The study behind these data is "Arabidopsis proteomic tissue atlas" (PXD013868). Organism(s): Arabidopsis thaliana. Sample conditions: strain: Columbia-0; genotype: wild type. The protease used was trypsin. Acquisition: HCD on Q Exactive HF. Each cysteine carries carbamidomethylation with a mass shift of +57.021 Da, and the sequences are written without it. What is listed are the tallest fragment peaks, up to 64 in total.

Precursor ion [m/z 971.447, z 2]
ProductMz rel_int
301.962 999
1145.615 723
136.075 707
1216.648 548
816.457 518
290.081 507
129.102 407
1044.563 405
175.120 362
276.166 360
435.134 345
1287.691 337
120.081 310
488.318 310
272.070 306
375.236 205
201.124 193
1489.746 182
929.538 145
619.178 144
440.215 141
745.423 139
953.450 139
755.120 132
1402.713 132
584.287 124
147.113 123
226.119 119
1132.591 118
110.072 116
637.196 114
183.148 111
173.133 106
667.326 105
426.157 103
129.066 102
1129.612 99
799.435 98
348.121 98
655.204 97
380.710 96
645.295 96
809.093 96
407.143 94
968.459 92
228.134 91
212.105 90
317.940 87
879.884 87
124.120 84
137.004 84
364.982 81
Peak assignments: 175.120 (y1 +R) | 276.166 (y2 +T) | 375.236 (y3 +V) | 488.318 (y4 +L) | 745.423 (y6 +QE) | 816.457 (y7 +A) | 929.538 (y8 +L) | 1044.563 (y9 +D) | 1145.615 (y10 +T) | 1216.648 (y11 +A) | 1287.691 (y12 +A) | 1402.713 (y13 +D) | 1489.746 (y14 +S) | 290.081 (b2 +EC) | 655.204 (b5 +YSD) | 799.435 (y7-NH3) | 272.070 (b2-H2O) | 435.134 (b3-H2O) | 637.196 (b5-H2O) | 201.124 (internal VT) | 136.075 (immonium Y)
Suggested sequence: ECYSDAATDLAQELVTR - 0.99
Mods: only the fixed ones; Molecular formula: C80H128N22O32S; Bond coverage: 14 of 16; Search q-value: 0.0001; Protein match: Cytokinin riboside 5'-monophosphate phosphoribohydrolase LOG5 (LOG5, Q8LBB7); Observed mass: 1940.879 Da